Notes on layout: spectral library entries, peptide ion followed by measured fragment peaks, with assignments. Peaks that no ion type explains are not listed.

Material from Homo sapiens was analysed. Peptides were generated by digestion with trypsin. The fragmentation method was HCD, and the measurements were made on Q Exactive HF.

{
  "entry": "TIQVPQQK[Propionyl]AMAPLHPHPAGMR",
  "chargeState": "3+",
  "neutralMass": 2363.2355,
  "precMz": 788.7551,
  "peaks": {"175.119": [9, "y1"],"187.145": [50, "a2"],"200.140": [17, "QV-CO internal"],"215.140": [26, "b2"],"226.119": [14, "PQ internal"],"228.135": [11, "QV internal"],"242.151": [6, "IQ internal"],"343.198": [69, "b3"],"354.177": [12, "PQQ internal"],"442.265": [10, "b4"],"531.271": [24, "y5"],"538.300": [11, "PQQK[Propionyl] internal"],"556.797": [5, "y10^2"],"592.312": [5, "y11^2"],"609.341": [14, "PQQK[Propionyl]A internal"],"657.839": [6, "y12^2"],"668.329": [6, "y6"],"693.348": [9, "y13^2"],"740.382": [9, "PQQK[Propionyl]AM internal"],"765.385": [62, "y7"],"785.408": [10, "y14^2"],"840.930": [10, "y15-NH3^2"],"849.446": [7, "y15^2"],"902.441": [11, "y8"],"962.000": [100, "y17^2"],"1011.531": [9, "y18^2"],"1021.541": [6, "b19-NH3^2"],"1067.050": [6, "y19-NH3^2"],"1075.558": [5, "y19^2"],"1112.582": [42, "y10"],"1183.618": [17, "y11"],"1314.661": [12, "y12"],"1385.698": [16, "y13"],"1569.822": [5, "y14"]}
}
Confidence: strong, 90%

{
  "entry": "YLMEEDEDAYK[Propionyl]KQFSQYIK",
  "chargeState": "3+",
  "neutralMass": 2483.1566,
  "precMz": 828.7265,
  "peaks": {"216.099": [3, "SQ internal"],"217.138": [5, "LM-CO internal"],"233.096": [7, "ME-CO internal"],"245.077": [4, "ED internal"],"245.132": [3, "LM internal"],"249.160": [100, "a2"],"260.197": [7, "y2"],"261.091": [11, "ME internal"],"277.155": [39, "b2"],"313.224": [4, "K[Propionyl]K internal"],"390.135": [3, "MEE internal"],"423.261": [8, "y3"],"551.322": [3, "y4"],"638.354": [10, "y5"],"694.886": [3, "y10^2"],"730.407": [6, "y11^2"],"785.419": [11, "y6"],"787.915": [5, "y12^2"],"788.415": [6, "y12^2 13C"],"843.435": [3, "y13-H2O^2"],"852.441": [7, "y13^2"],"895.468": [4, "y7-H2O"],"896.470": [5, "y7-H2O 13C"],"909.951": [10, "y14^2"],"913.477": [15, "y7"],"965.480": [5, "y15-H2O^2"],"974.473": [16, "y15^2"],"1029.998": [7, "y16-H2O^2"],"1038.995": [20, "y16^2"],"1041.574": [20, "y8"],"1096.002": [4, "y17-NH3^2"],"1104.517": [37, "y17^2"],"1161.055": [3, "y18^2"],"1161.557": [5, "y18^2 13C"],"1225.697": [14, "y9"],"1388.764": [9, "y10"],"1459.800": [7, "y11"],"1574.815": [4, "y12"]}
}
Confidence: strong, 90%

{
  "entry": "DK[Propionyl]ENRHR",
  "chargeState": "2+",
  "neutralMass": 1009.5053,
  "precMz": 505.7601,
  "peaks": {"112.087": [7, "immonium R-NH3"],"158.092": [13, "y1-NH3"],"175.119": [100, "y1"],"291.665": [9, "y4^2"],"300.157": [6, "b2"],"312.176": [10, "y2"],"429.195": [4, "b3"],"439.733": [6, "y6-NH3^2"],"448.247": [39, "y6^2"],"496.757": [8, "p-H2O^2"],"497.248": [31, "p-NH3^2"],"694.330": [9, "y5-NH3"],"699.331": [11, "b5"],"836.395": [9, "b6"]}
}
Confidence: strong, 90%